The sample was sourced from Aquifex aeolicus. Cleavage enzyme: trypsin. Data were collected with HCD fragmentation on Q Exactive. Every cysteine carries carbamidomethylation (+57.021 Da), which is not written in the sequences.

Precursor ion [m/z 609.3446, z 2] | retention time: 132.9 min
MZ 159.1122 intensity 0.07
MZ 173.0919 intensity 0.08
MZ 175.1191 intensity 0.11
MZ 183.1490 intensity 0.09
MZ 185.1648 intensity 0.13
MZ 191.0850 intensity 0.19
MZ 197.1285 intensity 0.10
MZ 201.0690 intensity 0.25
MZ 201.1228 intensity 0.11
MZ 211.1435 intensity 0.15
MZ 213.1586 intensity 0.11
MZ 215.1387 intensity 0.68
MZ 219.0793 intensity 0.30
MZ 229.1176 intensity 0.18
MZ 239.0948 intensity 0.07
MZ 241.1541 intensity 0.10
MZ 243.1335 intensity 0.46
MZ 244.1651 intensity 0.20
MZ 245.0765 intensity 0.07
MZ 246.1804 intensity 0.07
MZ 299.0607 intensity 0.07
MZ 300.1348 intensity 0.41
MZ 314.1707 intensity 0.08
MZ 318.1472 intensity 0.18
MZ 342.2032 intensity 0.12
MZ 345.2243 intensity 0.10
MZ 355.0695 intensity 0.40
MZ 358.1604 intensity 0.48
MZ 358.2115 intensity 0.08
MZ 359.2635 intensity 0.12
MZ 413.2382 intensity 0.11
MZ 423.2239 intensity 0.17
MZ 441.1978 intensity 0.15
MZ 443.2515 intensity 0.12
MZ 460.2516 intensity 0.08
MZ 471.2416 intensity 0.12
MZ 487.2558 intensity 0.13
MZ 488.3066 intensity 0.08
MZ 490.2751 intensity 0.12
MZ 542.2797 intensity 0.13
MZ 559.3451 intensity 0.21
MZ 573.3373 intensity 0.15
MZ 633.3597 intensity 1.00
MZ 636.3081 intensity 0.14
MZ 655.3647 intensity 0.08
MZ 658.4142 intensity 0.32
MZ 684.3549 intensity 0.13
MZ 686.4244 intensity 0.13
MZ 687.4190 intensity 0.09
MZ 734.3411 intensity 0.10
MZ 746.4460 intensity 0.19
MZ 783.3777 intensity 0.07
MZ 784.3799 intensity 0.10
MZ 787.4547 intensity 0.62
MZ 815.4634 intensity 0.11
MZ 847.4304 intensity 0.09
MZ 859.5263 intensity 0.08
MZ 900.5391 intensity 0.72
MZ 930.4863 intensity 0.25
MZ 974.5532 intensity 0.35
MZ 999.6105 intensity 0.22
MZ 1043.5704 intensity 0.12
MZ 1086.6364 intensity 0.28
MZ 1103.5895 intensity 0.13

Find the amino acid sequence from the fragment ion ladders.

Precursor m/z 609.3446, charge 2+, neutral mass 1216.675 Da.

y ions read from the C-terminal end; the starting point is water plus a proton (19.018):
y2 246.1804: +227.1626 = possibly K + V (order not shown)
y3 359.2635: +113.0831 = L/I
y4 488.3066: +129.0431 = E
y5 559.3451: +71.0385 = A
y6 658.4142: +99.0691 = V
y7 787.4547: +129.0405 = E
y8 900.5391: +113.0844 = L/I
y9 999.6105: +99.0714 = V
y10 1086.6364: +87.0259 = S
Remainder from the last y ion to MH+: 131.05 = M

b ions in order from the N-terminus, measured from a proton (1.007):
b2 219.0793: +218.0720 = possibly A + M(+15.99), or M + S (order not shown)
b3 318.1472: +99.0679 = V

Combined: MSVLEVAEL<gap 227.1626>. These steps give only the mass of each gap. L = Leu or Ile.

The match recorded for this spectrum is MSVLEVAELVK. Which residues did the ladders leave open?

227.1626 = VK (calculated 227.163)
The whole peptide comes to 1216.674 Da, against 1216.675 measured.

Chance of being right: 99%
What each peak is: a2 = 191.0850, b2-18 = 201.0690, b2 = 219.0793, y2 = 246.1804, b3-18 = 300.1348, internal AEL = 314.1707, b3 = 318.1472, internal VLE = 342.2032, y3 = 359.2635, internal LEVA = 413.2382, y4 = 488.3066, y5 = 559.3451, y6 = 658.4142, y7 = 787.4547, y8 = 900.5391, y9 = 999.6105, y10 = 1086.6364